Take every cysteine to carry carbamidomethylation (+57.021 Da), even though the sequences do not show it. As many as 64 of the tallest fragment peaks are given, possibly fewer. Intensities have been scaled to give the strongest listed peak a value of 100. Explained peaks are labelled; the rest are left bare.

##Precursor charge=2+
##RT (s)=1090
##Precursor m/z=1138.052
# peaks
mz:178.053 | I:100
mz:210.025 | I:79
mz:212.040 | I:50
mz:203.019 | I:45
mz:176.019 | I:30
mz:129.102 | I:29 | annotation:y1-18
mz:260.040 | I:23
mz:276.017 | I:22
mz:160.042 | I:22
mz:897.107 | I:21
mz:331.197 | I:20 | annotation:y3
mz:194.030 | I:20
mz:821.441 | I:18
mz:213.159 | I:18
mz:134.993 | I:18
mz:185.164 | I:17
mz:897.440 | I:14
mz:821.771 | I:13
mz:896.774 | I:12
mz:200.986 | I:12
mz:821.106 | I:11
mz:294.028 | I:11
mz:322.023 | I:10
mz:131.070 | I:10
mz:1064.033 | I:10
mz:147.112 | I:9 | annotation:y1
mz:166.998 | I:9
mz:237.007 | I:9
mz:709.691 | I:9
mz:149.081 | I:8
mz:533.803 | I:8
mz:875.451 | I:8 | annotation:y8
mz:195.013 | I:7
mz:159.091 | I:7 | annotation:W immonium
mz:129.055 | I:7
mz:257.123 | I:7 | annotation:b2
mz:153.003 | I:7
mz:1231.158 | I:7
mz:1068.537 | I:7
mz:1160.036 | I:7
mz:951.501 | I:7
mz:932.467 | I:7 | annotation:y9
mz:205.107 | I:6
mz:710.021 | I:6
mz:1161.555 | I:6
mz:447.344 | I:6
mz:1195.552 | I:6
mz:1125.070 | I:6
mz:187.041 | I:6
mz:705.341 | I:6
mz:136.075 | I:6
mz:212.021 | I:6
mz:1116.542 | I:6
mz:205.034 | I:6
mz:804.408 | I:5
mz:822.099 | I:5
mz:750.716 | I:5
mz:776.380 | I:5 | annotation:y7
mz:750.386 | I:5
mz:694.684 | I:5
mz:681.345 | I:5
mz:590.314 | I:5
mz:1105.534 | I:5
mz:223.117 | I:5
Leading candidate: (carb)-VNWKADGNSVTQGVDTTQPSK (prob. 30%)
Measured neutral mass: 2274.089 Da

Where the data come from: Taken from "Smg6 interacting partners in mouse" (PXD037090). This sample is of Mus musculus origin. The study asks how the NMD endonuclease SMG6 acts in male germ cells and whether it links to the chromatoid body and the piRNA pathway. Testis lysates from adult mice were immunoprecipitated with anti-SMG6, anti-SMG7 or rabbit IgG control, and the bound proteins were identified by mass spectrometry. Enzymatic digestion was performed using trypsin. Setup: LTQ Orbitrap Elite, HCD.